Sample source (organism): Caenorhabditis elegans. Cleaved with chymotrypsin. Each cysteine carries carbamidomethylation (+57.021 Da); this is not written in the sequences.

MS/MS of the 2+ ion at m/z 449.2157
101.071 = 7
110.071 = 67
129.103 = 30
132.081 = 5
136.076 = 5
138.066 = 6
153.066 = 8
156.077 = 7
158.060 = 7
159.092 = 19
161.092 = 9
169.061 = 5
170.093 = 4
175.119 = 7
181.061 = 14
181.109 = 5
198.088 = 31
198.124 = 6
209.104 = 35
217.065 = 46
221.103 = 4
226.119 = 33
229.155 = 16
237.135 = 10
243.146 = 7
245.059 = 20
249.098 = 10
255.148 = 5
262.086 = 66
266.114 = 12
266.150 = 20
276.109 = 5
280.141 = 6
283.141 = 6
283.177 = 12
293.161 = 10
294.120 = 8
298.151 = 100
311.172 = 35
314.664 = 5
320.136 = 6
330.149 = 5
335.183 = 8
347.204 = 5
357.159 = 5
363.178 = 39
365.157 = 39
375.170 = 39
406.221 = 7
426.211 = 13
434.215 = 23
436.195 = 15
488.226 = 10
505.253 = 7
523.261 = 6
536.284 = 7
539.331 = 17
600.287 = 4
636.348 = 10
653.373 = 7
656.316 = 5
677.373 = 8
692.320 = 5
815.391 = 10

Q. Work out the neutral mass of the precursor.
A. 896.417 Da, where the mass equals 2 times (m/z − 1.00728).

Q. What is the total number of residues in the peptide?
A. The peptide is 8 residues long.

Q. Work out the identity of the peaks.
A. 101.071 is imm. Q, 110.071 is imm. H, 161.092 is y2, 198.088 is b2-CH4SO, 245.059 is b2-NH3, 262.086 is b2, 280.141 is y3-H2O, 298.151 is y3, 311.172 is b3-CH4SO, 357.159 is b3-H2O, 363.178 is int(PQH), 375.170 is b3, 426.211 is y4, 434.215 is int(PQHA), 523.261 is y5, 536.284 is b5-CH4SO, 600.287 is b5, 636.348 is y6

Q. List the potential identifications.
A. M(+15.99)NLPQHAA
ID confidence: confident, 99%

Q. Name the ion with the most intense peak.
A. m/z 298.151, ion y3, the last 3 residues (HAA), charge 1+.

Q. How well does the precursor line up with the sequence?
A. With a calculated m/z of 449.2160, the error comes to -0.7 ppm.

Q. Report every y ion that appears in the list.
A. y2, y3, y4, y5 and y6.